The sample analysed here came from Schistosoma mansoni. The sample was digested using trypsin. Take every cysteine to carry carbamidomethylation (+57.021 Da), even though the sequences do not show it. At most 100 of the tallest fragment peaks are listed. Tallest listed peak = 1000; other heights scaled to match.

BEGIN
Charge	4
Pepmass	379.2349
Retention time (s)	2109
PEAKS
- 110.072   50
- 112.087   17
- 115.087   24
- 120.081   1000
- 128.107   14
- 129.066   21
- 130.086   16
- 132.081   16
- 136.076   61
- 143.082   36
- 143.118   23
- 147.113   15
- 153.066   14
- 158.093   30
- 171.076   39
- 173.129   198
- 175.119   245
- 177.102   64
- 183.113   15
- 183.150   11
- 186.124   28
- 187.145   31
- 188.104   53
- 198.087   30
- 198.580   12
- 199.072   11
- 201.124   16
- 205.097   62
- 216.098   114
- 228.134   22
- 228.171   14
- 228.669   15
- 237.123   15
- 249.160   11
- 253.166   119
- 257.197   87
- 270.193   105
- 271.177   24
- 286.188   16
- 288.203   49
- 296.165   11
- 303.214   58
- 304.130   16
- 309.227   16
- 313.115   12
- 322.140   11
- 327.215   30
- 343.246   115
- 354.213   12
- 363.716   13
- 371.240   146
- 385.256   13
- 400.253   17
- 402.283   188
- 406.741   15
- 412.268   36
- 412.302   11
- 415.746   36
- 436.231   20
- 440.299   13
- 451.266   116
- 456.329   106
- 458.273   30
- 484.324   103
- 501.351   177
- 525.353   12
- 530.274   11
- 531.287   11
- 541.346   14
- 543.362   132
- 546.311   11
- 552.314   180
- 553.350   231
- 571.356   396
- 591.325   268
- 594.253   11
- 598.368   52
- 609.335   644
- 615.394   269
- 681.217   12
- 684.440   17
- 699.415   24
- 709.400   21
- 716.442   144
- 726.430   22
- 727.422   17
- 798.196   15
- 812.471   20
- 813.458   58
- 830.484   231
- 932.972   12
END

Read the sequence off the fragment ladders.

The precursor, m/z 379.2349 with charge state 4+, has neutral mass 1512.910 Da.

The y-ion series, read from the C-terminus, with a start of 19.018 (water plus a proton):
y1 175.119: +156.101 = R
y2 303.214: +128.095 = K
y3 402.283: +99.069 = V
y4 501.351: +99.068 = V
y5 615.394: +114.043 = N
y6 716.442: +101.048 = T
y7 830.484: +114.042 = N
Difference between MH+ and the last y ion: 683.43 = residues left unassigned

b series | from N-terminus | start H+ (1.007):
b2 270.193: +269.186 = a gap (could be L/I + R, in either order)
b3 371.240: +101.047 = T
b4 484.324: +113.084 = L/I
b5 571.356: +87.032 = S
b6 684.440: +113.084 = L/I

These singly charged ions give only part of the sequence: [269.186 Da]TLSLNTNVVKR. L is written for L/I.

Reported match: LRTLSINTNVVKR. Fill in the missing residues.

The gap of 269.186 is LR, calculated 269.185.
The peptide's calculated mass is 1512.910 Da.

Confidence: 99%
Fragment matches: 112.087 [imm(R-NH3)], 158.093 [y1-NH3], 173.129 [int LS-CO], 175.119 [y1], 183.113 [int LS-H2O], 186.124 [b3²⁺], 188.104 [int NT-CO], 198.087 [int NT-H2O], 201.124 [int LS], 216.098 [int NT], 228.134 [int IN], 228.171 [int VK], 253.166 [b2-NH3], 270.193 [b2], 286.188 [y2-NH3], 303.214 [y2], 343.246 [a3], 354.213 [b3-NH3], 371.240 [b3], 385.256 [y3-NH3], 402.283 [y3], 406.741 [y7-H2O²⁺], 415.746 [y7²⁺], 456.329 [a4], 458.273 [int RTLS], 484.324 [b4], 501.351 [y4], 543.362 [a5], 553.350 [b5-H2O], 571.356 [b5], 598.368 [y5-NH3], 615.394 [y5], 684.440 [b6], 699.415 [y6-NH3], 716.442 [y6], 812.471 [y7-H2O], 813.458 [y7-NH3], 830.484 [y7]